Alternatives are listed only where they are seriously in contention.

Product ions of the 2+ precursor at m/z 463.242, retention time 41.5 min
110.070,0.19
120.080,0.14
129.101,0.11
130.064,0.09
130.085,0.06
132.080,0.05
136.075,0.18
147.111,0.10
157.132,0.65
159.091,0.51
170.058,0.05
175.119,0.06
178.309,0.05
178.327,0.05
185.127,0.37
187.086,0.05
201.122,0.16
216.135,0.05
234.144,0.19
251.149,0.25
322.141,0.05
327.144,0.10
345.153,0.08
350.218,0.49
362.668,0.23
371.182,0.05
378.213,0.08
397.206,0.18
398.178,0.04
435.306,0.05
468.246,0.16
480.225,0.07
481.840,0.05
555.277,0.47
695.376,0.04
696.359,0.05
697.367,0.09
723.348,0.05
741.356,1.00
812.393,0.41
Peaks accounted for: 147.111 = y1 | 234.144 = y2 | 397.206 = y3 | 468.246 = y4 | 555.277 = y5 | 741.356 = y6 | 371.182 = y6++ | 812.393 = y7 | 185.127 = b2 | 129.101 = y1-H2O | 130.085 = y1-NH3 | 216.135 = y2-H2O | 723.348 = y6-H2O | 362.668 = y6-NH3++ | 157.132 = a2 | 322.141 = internal-SAY | 327.144 = internal-AWS-H2O | 345.153 = internal-AWS | 136.075 = Y immonium | 159.091 = W immonium
Proposed peptides:
- LAWSAYSK: 99%
PTMs: none; Formula: C44H64N10O12; Calculated mass: 924.4705 Da; Share of listed intensity explained: 70%; Cleavages seen: 7 of 7; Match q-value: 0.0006

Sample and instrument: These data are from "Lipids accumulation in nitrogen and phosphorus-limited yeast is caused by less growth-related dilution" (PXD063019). Species in the dataset: Yarrowia lipolytica and Rhodotorula toruloides. Recorded for this sample: strain: IFO0880; material: cells; method: label-free data-dependent acquisition, Orbitrap Fusion Lumos. Proteins were subjected to digestion with trypsin. The data were collected using HCD fragmentation.